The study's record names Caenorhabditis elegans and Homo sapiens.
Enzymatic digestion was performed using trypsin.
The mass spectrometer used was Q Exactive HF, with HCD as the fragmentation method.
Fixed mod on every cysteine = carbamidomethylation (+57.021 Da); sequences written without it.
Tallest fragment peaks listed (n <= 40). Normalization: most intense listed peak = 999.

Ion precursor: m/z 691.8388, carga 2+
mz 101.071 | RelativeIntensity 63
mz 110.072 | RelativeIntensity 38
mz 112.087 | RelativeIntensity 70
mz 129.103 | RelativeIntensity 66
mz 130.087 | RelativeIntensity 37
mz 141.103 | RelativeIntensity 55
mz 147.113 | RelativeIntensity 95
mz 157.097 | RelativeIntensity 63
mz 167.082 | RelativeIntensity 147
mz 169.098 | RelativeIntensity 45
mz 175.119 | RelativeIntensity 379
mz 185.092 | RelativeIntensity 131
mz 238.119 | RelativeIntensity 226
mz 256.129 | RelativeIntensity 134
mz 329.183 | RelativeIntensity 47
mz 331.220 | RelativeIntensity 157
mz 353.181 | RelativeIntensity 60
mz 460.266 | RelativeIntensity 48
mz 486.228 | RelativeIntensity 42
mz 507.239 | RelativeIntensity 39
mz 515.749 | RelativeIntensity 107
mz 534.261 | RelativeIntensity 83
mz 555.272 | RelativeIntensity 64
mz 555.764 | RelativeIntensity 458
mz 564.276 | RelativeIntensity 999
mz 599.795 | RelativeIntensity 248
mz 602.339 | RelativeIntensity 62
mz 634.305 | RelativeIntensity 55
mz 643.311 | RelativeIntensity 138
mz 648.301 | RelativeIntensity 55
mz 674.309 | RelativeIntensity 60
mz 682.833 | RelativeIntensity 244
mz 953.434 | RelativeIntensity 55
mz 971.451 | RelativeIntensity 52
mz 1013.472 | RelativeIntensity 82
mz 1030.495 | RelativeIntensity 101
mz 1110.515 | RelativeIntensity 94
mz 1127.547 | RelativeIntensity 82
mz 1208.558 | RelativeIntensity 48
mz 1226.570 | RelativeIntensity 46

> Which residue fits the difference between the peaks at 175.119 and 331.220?
The step is 156.101; arginine (R) has residue mass 156.101 and matches it.

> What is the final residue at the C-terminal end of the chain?
It is arginine (R).

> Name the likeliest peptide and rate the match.
  PSAPPTNEEERR (99%)

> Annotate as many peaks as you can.
- y1, 175.119
- y2, 331.220
- y3, 460.266
- y8, 1030.495
- y8++, 515.749
- y9, 1127.547
- y9++, 564.276
- y10++, 599.795
- y11++, 643.311
- b2, 185.092
- b3, 256.129
- b4, 353.181
- b11, 1208.558
- y8-NH3, 1013.472
- y8-NH3++, 507.239
- y9-NH3, 1110.515
- y9-H2O++, 555.272
- y9-NH3++, 555.764
- y11-H2O++, 634.305
- b2-H2O, 167.082
- b3-H2O, 238.119
- b7-NH3, 648.301
- a2, 157.097
- p-H2O++, 682.833
- internal AP-CO, 141.103
- internal AP, 169.098
- immonium R-NH3, 112.087

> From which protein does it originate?
NADH dehydrogenase [ubiquinone] 1 beta subcomplex subunit 8, mitochondrial (ndub-8, Q9XWJ5, Caenorhabditis elegans), residues 56 to 67.

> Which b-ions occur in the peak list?
b2, b3, b4 and b11.

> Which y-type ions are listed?
y1, y2, y3, y8, y9, y10 and y11.